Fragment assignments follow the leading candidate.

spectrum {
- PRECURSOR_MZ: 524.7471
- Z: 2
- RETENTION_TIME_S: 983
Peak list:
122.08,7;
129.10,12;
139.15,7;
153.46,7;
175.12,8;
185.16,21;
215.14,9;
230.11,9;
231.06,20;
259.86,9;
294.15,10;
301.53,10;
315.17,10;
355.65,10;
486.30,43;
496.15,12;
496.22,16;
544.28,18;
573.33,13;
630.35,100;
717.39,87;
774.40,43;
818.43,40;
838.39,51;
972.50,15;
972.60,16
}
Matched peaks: y1 at 175.12, y4 at 486.30, y5 at 573.33, y6 at 630.35, y7 at 717.39, y8 at 818.43, b2 at 231.06, internal TL at 215.14
Peptide: DDTSGSPTLR (confident)
Calculated mass: 1047.4833 Da | Error: -3.4 ppm | Bond coverage: 6 of 9 | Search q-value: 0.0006 | Organism: Spironucleus salmonicida | Measured neutral mass: 1047.480 Da | Order not fixed by the main ion series: P7-L9

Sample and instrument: The sample analysed here came from Spironucleus salmonicida. The sample: extract: native anti-HA co-immunoprecipitation eluate. Enzyme: trypsin. The mass spectrometer used for acquisition was Orbitrap Fusion Lumos.